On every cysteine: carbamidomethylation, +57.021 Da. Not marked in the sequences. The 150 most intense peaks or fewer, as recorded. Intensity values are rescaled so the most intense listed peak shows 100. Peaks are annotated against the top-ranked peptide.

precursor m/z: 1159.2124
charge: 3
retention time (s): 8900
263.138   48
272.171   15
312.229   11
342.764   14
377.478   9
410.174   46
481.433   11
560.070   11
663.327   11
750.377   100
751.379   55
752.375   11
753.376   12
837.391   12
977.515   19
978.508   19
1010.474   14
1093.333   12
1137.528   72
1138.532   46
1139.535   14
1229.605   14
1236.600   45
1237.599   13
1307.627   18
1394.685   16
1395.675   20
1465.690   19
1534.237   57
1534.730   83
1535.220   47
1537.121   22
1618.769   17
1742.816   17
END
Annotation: {"263.14": "b2", "410.17": "b3", "750.38": "y6", "751.38": "y6 isotope", "977.52": "y8", "1137.53": "y9", "1138.53": "y9 isotope", "1139.54": "y9 2nd isotope", "1236.60": "y10", "1237.60": "y10 isotope", "1307.63": "y11", "1394.69": "y12", "1465.69": "y13"}
Hits:
- YVM[Oxidation]PPLYSSLHDISDEFASAVCNLPVTYDR	fairly confident, 90%
Modified residues: oxidation on M3 | Calculated mass: 3474.6112 Da | Precursor error: +1.2 ppm | Bond coverage: 9 of 29 | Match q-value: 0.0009 | From protein: Uncharacterized protein (MEDL_18151, A0A8S3R3D8) | Location: 154-183 | Taxon: Mytilus edulis | Residues whose order the peaks leave open: Y1-V2, P4-F17, N23-L24, P25-R30

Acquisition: This one is from Mytilus edulis. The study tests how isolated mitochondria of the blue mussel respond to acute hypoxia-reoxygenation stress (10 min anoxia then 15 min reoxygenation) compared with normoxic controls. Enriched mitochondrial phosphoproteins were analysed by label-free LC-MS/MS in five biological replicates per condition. Sample details: material: digestive gland mitochondria; extract: phosphoprotein enrichment; treatment: hypoxia-reoxygenation (10 min anoxia, 15 min reoxygenation). Digestion of the proteins employed trypsin. The mass spectrometer used for acquisition was Q Exactive.